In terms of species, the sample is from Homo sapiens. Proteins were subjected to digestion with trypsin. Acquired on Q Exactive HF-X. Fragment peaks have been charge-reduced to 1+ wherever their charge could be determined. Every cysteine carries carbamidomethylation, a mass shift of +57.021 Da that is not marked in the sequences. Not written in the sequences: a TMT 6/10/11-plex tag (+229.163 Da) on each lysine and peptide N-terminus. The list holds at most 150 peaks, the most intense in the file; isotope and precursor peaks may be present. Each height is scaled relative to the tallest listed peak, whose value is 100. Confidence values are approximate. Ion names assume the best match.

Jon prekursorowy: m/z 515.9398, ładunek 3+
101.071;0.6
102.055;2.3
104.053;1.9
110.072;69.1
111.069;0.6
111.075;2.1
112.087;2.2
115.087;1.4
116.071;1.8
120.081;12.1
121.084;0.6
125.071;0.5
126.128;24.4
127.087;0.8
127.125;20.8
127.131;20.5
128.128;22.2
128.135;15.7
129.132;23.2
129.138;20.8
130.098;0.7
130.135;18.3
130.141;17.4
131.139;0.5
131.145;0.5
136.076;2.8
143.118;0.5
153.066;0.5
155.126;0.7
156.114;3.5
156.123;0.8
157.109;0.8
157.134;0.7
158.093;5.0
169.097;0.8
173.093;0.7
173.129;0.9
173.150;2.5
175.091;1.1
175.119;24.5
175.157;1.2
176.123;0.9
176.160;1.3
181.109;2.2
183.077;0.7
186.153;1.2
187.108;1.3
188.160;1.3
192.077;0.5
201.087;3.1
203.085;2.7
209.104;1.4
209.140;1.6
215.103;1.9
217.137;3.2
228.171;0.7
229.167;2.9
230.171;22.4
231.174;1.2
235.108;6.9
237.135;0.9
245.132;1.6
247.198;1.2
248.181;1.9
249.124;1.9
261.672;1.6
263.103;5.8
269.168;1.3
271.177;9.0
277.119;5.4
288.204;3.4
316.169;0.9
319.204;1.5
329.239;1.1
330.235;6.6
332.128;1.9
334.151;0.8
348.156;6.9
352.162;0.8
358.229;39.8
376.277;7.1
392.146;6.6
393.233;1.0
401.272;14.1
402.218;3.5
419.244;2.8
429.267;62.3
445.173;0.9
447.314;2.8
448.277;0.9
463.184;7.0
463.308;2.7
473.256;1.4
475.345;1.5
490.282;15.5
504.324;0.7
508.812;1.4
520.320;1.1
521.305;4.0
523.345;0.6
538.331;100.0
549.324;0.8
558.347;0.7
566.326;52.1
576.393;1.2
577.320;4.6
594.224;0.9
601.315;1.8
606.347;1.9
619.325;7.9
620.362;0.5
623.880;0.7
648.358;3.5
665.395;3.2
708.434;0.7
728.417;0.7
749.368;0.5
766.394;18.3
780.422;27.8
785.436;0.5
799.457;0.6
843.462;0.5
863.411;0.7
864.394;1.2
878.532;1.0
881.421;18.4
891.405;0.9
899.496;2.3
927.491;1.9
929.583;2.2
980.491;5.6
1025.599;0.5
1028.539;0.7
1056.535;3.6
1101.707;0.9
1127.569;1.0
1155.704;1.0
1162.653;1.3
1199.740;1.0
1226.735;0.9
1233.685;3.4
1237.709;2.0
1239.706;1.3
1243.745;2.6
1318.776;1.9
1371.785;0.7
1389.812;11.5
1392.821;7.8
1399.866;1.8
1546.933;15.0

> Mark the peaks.
mz,ion
175.119,y1
288.204,y2
419.244,y3
490.282,y4
619.325,y5
766.394,y6
881.421,y7
980.491,y8
358.229,b1
429.267,b2
566.326,b3
665.395,b4
780.422,b5
927.491,b6
1056.535,b7
1127.569,b8
157.109,y1-H2O
158.093,y1-NH3
271.177,y2-NH3
402.218,y3-NH3
473.256,y4-NH3
601.315,y5-H2O
749.368,y6-NH3
863.411,y7-H2O
864.394,y7-NH3
330.235,a1
401.272,a2
538.331,a3
899.496,a6
1028.539,a7
173.093,int. EA-CO
175.091,int. AM-CO
181.109,int. AH-CO
183.077,int. EA-H2O
187.108,int. VD-CO
201.087,int. EA
203.085,int. AM
209.104,int. AH
209.140,int. HV-CO
215.103,int. VD
217.137,int. ML-CO
235.108,int. DF-CO
237.135,int. HV
245.132,int. ML
249.124,int. FE-CO
263.103,int. DF
277.119,int. FE
316.169,int. AML
332.128,int. EAM
348.156,int. FEA
352.162,int. HVD
392.146,int. DFE
463.184,int. DFEA
101.071,immonium Q
102.055,immonium E
104.053,immonium M
110.072,immonium H
112.087,immonium R-NH3
120.081,immonium F
230.171,whole tag
126.128,reporter
127.125,reporter
127.131,reporter
128.128,reporter
128.135,reporter
129.132,reporter
129.138,reporter
130.135,reporter
130.141,reporter
131.139,reporter
131.145,reporter
111.075,immonium H isotope
121.084,immonium F isotope
176.123,y1 isotope
231.174,whole tag isotope

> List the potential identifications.
QAHVDFEAMLR - 99%

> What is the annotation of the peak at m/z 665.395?
The ion at m/z 665.395 is b4, corresponding to the first 4 residues (QAHV), charge 1+.

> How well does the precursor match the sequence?
Calculated m/z 515.9397 implies an error of +0.2 ppm.

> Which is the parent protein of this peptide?
Splicing factor YJU2 (YJU2, Q9BW85), residues 164 to 174.

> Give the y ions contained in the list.
y1, y2, y3, y4, y5, y6, y7 and y8.